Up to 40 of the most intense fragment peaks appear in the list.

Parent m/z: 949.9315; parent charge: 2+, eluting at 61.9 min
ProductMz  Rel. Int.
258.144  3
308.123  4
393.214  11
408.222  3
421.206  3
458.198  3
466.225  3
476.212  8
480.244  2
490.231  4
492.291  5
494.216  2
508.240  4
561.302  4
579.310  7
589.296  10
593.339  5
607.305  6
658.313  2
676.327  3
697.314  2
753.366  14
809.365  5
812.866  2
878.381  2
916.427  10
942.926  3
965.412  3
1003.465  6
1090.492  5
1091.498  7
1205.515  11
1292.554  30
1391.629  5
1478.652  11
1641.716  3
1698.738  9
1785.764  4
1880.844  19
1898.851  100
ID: LSGYSVSDSSYC(+57.02)TGFIR - 99%
Modified residues: carbamidomethylation on C12 | Elemental formula: C82H123N21O29S | Theoretical neutral mass: 1897.8516 Da | Precursor error: -1.7 ppm | Matched intensity: 85% | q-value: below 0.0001 | Order taken from the database: G14-R17
Ions assigned: 258.144 [b3], 308.123 [internal SGY], 393.214 [a4], 421.206 [b4], 480.244 [a5], 490.231 [b5-H2O], 492.291 [y4], 508.240 [b5], 579.310 [a6], 589.296 [b6-H2O], 593.339 [y5], 607.305 [b6], 676.327 [b7-H2O], 753.366 [y6], 809.365 [b8], 878.381 [b9-H2O], 916.427 [y7], 965.412 [b10-H2O], 1003.465 [y8], 1090.492 [y9], 1091.498 [y9 M+1], 1205.515 [y10], 1292.554 [y11], 1391.629 [y12], 1478.652 [y13], 1641.716 [y14], 1698.738 [y15], 1785.764 [y16], 1898.851 [parent]

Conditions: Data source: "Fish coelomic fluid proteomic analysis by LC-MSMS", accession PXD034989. The peptides result from digestion with trypsin. Instrument used: timsTOF Pro.